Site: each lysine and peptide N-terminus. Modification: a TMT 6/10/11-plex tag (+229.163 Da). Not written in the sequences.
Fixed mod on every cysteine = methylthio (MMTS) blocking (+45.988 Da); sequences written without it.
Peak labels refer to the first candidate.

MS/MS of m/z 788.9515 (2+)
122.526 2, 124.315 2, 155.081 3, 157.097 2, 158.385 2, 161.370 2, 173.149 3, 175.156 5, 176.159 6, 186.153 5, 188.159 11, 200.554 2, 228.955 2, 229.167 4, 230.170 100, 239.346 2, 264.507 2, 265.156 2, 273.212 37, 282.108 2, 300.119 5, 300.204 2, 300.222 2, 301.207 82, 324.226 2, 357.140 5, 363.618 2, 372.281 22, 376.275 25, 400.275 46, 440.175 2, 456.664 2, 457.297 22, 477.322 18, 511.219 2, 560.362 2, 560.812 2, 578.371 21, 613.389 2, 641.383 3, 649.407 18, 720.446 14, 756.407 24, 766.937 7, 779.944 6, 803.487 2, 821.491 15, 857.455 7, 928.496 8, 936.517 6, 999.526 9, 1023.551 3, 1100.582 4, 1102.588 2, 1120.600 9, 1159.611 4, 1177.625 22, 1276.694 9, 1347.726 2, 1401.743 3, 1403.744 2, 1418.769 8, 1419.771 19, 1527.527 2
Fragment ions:
376.275	y1
477.322	y2
578.371	y3
649.407	y4
720.446	y5
821.491	y6
936.517	y7
1023.551	y8
1120.600	y9
1177.625	y10
1276.694	y11
301.207	b1
400.275	b2
457.297	b3
641.383	b5
756.407	b6
857.455	b7
928.496	b8
999.526	b9
1100.582	b10
560.362	y3-H2O
803.487	y6-H2O
1102.588	y9-H2O
1159.611	y10-H2O
273.212	a1
372.281	a2
613.389	a5
779.944	precursor-H2O^2+
155.081	internal GP
157.097	internal VG
282.108	internal PSD-H2O
300.119	internal PSD
357.140	internal GPSD
230.170	intact tag
Possible identities:
* AVGPSDTAATTK | 99%
Mods: only the fixed ones
Calculated mass: 1575.8874 Da
Precursor mass error: +0.7 ppm
Bonds covered: 11 of 11
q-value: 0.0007
Protein match: Myosin-binding protein C, cardiac-type (MYBPC3, A0A5F9D9Z5)
Position in protein: 1120-1131
Specificity: one end was not made by the enzyme
Order not fixed by the main ion series: none

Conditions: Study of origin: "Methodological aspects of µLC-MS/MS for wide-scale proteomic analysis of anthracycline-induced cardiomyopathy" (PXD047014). Species: Oryctolagus cuniculus. Protein cleavage by trypsin. Instrument = Q Exactive; fragmentation = HCD.